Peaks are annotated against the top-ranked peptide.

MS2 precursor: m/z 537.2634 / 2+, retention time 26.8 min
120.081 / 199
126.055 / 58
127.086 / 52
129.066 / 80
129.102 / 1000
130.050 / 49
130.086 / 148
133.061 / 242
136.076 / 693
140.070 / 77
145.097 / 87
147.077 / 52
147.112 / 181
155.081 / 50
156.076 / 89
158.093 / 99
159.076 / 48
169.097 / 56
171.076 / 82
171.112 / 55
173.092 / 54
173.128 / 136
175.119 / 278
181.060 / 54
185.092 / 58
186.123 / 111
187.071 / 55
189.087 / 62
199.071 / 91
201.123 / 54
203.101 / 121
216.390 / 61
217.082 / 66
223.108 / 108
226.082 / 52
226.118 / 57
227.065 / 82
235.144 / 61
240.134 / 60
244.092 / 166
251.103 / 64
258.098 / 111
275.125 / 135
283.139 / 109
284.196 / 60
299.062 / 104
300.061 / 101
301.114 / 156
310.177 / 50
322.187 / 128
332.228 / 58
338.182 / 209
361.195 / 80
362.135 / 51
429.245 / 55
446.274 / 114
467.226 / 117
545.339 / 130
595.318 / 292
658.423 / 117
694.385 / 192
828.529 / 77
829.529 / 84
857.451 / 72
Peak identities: y1+ = 175.119; y2+ = 338.182; y3+ = 467.226; y4+ = 595.318; y5+ = 694.385; y6+ = 857.451; b2+ = 217.082; y1-NH3+ = 158.093; b2-H2O+ = 199.071; b3-H2O+ = 362.135; a2+ = 189.087; immonium Y = 136.076
Candidate peptides:
1. ESYVKEYR (confidence 0.90)
PTMs: none; Formula: C48H72N12O16; Calculated mass: 1072.5189 Da; Precursor mass error: -6.2 ppm; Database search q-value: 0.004; Cleavage: one end was not made by the enzyme

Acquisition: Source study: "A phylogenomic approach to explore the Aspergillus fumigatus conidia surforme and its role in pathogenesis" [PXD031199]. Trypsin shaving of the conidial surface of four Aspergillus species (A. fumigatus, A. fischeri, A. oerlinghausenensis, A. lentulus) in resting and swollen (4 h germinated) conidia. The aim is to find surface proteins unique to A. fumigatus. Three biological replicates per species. Recorded for this sample: material: conidial surface peptides (trypsin shaving); medium: potato dextrose agar. The digestion used trypsin. Data were collected on Q Exactive HF.